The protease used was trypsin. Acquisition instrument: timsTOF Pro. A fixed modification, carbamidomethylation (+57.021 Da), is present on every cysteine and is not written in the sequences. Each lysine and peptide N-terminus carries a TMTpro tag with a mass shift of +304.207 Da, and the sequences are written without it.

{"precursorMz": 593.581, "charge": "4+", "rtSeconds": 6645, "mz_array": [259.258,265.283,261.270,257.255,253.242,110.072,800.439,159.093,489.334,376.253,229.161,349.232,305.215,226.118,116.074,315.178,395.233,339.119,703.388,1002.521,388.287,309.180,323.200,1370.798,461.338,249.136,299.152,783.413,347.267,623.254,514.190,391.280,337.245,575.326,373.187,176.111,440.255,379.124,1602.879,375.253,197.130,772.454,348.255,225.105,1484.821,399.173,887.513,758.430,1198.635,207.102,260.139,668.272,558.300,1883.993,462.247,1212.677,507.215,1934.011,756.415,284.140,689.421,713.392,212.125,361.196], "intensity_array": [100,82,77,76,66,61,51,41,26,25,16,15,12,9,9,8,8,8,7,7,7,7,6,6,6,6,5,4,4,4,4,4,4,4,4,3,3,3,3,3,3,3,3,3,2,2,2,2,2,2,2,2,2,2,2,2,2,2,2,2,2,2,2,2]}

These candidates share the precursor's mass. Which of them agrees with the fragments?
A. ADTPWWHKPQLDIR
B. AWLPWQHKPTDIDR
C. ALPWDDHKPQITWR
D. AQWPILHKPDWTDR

Answer: C
Match counts for b and y ions: 1 for A, 3 for B, 10 for C and 1 for D.

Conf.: 0.99
Peak identities: 361.196 = y2, 462.247 = y3, 575.326 = y4, 703.388 = y5, 800.439 = y6, 1484.821 = y9, 376.253 = b1, 489.334 = b2, 772.454 = b4, 1002.521 = b6, 558.300 = y4-17, 783.413 = y6-17, 348.255 = a1, 461.338 = a2, 514.190 = int PWDD, 110.072 = Imm-H, 159.093 = Imm-W, 305.215 = intact tag